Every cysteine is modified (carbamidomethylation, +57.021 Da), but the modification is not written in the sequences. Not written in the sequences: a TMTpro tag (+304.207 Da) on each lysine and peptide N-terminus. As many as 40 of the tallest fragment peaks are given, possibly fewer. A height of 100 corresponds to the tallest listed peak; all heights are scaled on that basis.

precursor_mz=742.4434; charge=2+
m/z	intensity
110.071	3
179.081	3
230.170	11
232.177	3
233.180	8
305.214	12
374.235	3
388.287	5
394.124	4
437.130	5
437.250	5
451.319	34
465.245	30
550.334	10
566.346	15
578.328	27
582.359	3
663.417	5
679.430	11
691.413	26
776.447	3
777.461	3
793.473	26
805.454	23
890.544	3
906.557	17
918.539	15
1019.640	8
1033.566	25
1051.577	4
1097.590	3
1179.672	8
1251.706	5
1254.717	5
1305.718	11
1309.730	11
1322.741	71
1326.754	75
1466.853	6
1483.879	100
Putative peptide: CIINLDK
Probability correct: 99%
Modified residues: only the fixed ones
Formula: C53[13C]14H116N12[15N]4O18S
Precursor error: -0.2 ppm
Explained intensity: 62%
Backbone bonds with an ion: 6 of 6
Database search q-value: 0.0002
Protein match: Nuclear receptor interacting protein 3 (Nrip3, D4A2K5)
Observed mass: 1482.872 Da
Assigned peaks:
110.071	3	?
179.081	3	?
230.170	11	?
232.177	3	?
233.180	8	?
305.214	12	tag ion
374.235	3	?
388.287	5	?
394.124	4	?
437.130	5	?
437.250	5	a1
451.319	34	y1
465.245	30	b1
550.334	10	a2
566.346	15	y2
578.328	27	b2
582.359	3	?
663.417	5	a3
679.430	11	y3
691.413	26	b3
776.447	3	y4-NH3
777.461	3	a4
793.473	26	y4
805.454	23	b4
890.544	3	a5
906.557	17	y5
918.539	15	b5
1019.640	8	y6
1033.566	25	b6
1051.577	4	?
1097.590	3	?
1179.672	8	?
1251.706	5	?
1254.717	5	?
1305.718	11	?
1309.730	11	?
1322.741	71	?
1326.754	75	?
1466.853	6	?
1483.879	100	precursor

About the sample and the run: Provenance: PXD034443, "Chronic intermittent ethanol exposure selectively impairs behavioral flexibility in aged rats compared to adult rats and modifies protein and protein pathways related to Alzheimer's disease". Sample species: Rattus norvegicus. Experimental condition: material: hippocampus; time: aged (70 weeks old at start); tmt mix: ethanol gavage and water gavage rats; fraction: 11. The digest was prepared with trypsin. MS used: Q Exactive HF.